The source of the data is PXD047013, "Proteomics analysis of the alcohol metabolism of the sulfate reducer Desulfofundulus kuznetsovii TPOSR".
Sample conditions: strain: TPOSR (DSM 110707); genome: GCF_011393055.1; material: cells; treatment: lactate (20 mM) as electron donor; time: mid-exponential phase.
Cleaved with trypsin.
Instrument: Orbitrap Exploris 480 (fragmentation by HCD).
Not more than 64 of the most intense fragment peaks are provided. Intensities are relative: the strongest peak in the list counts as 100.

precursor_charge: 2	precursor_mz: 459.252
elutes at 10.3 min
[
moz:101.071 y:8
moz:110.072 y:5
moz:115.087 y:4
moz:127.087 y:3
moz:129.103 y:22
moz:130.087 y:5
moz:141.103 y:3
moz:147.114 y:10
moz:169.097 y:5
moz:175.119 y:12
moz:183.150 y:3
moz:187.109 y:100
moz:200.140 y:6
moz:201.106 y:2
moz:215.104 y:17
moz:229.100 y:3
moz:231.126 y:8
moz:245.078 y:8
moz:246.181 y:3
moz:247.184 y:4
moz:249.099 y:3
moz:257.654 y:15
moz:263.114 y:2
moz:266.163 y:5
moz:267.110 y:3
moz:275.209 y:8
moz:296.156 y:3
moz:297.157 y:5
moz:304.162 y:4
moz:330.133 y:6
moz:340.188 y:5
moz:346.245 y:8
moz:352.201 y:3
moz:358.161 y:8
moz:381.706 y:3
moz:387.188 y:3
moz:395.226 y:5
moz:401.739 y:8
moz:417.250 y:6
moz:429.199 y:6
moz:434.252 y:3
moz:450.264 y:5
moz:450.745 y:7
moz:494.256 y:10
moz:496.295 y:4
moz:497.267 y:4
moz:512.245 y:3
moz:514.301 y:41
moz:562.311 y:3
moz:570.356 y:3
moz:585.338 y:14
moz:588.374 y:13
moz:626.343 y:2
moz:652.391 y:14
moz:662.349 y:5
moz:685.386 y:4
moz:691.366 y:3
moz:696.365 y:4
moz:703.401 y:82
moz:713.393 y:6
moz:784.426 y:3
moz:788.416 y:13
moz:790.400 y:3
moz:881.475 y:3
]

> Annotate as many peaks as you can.
147.114,y1
275.209,y2
346.245,y3
588.374,y5
703.401,y6
352.201,y6^2+
401.739,y7^2+
215.104,b2
330.133,b3
129.103,y1-18
130.087,y1-17
685.386,y6-18
187.109,a2
200.140,int(AK)
245.078,int(DE)
358.161,int(DEL)
429.199,int(DELA)

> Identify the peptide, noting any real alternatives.
1. DVDELAKK: 99%

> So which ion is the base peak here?
At m/z 187.109: a2, corresponding to the first 2 residues (DV), charge 1+, minus CO.

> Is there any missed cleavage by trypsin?
It contains 1, located after K7.

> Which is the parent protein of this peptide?
CGGC domain-containing protein (GFC01_06435, A0A6N7IQV6, Desulfofundulus thermobenzoicus), residues 89 to 96; it is shared, with other genes numbering 1.